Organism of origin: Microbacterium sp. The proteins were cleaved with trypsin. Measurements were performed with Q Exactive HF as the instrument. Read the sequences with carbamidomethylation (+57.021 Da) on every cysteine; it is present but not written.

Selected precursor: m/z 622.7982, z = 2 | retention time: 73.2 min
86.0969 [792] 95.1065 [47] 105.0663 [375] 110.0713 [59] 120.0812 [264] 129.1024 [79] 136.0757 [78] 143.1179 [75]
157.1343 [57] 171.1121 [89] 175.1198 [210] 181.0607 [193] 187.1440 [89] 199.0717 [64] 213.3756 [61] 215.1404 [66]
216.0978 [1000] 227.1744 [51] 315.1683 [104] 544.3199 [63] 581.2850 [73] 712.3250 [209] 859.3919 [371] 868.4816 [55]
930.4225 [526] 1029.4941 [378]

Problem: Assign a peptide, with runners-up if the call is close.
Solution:
#1 SQVAFMGYWR | 0.99

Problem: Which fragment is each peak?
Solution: 175.1198 -> y1+ | 581.2850 -> y4+ | 712.3250 -> y5+ | 859.3919 -> y6+ | 930.4225 -> y7+ | 1029.4941 -> y8+ | 216.0978 -> b2+ | 315.1683 -> b3+ | 199.0717 -> b2-NH3+ | 143.1179 -> internal VA-CO | 171.1121 -> internal VA | 120.0812 -> F immonium | 136.0757 -> Y immonium

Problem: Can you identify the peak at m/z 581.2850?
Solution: The annotation at m/z 581.2850 is y4+, which stands for the last 4 residues (GYWR), charge 1+.

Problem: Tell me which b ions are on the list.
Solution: b2 and b3.

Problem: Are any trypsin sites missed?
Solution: Zero missed sites.